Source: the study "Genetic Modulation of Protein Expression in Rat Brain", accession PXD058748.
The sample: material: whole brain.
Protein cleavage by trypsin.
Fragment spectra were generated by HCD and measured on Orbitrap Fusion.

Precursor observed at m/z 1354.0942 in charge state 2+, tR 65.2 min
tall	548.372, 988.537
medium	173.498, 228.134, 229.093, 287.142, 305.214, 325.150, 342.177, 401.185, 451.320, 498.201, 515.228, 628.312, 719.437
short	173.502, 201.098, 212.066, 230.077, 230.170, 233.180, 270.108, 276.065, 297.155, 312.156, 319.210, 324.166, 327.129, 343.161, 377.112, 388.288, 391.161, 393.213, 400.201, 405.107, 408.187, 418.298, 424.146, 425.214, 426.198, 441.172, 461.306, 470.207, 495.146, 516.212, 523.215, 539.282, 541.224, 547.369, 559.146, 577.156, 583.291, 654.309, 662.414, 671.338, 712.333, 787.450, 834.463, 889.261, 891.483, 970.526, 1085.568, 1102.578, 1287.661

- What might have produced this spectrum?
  {"[Acetyl]-MLNNLTDC[Carbamidomethyl]EDGDGGANPGDGNPK[TMTpro]": "secure"}

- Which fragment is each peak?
  451.320 = y1; 548.372 = y2; 662.414 = y3; 719.437 = y4; 834.463 = y5; 891.483 = y6; 988.537 = y7; 1102.578 = y8; 1287.661 = y11; 287.142 = b2; 401.185 = b3; 515.228 = b4; 628.312 = b5; 970.526 = y7-H2O; 498.201 = b4-NH3; 712.333 = b6-NH3; 201.098 = internal NN-CO; 228.134 = internal LN; 229.093 = internal NN; 230.077 = internal GDG; 270.108 = internal PGD; 276.065 = internal DC[Carbamidomethyl]; 327.129 = internal PGDG; 342.177 = internal LNN; 377.112 = internal TDC[Carbamidomethyl]; 405.107 = internal DC[Carbamidomethyl]E; 441.172 = internal PGDGN; 305.214 = cleaved tag

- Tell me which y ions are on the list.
  y1, y2, y3, y4, y5, y6, y7, y8 and y11.

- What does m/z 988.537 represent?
  The peak at m/z 988.537 is the ion y7, which here means the last 7 residues (PGDGNPK), charge 1+.